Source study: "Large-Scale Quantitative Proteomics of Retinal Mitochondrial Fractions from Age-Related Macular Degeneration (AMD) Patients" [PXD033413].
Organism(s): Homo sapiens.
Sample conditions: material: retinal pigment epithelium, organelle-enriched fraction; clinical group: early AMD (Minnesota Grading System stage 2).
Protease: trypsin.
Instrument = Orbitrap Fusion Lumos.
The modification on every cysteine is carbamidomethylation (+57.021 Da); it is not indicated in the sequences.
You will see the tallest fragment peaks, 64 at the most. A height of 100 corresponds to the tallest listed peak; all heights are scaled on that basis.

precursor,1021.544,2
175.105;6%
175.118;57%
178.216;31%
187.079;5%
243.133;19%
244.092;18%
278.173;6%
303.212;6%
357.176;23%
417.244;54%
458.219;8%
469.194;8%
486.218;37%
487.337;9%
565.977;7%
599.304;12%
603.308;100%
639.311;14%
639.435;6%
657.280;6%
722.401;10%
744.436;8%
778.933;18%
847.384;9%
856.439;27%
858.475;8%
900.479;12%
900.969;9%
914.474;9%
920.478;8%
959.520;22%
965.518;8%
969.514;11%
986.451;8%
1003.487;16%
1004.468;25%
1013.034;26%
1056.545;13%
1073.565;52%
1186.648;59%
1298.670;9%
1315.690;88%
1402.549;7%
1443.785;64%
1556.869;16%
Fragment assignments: y1 175.12, b2 243.13, int EN 244.09, y2 303.21, b3 357.18, a4 458.22, b4-17 469.19, b4 486.22, y4 487.34, b5 599.30, y12^2 722.40, y6 744.44, y13^2 778.93, b7 856.44, y7 858.48, y15^2 900.48, y8 959.52, b8 969.51, precursor-17^2 1013.03, y9-17 1056.55, y9 1073.57, y10 1186.65, y11 1315.69, y12 1443.79, y13 1556.87
Proposed peptides:
1. IENELKEINTNQEALKR	firm
Molecular formula: C86H148N26O31
Monoisotopic mass: 2041.0804 Da
Matched intensity: 65%
Protein match: V-type proton ATPase 116 kDa subunit a 1 (ATP6V0A1, Q93050)
Position in protein: 104-120
Protein's organism: Homo sapiens
Observed mass: 2041.073 Da
Order not fixed by the main ion series: I1-E2, Q12-E13, A14-L15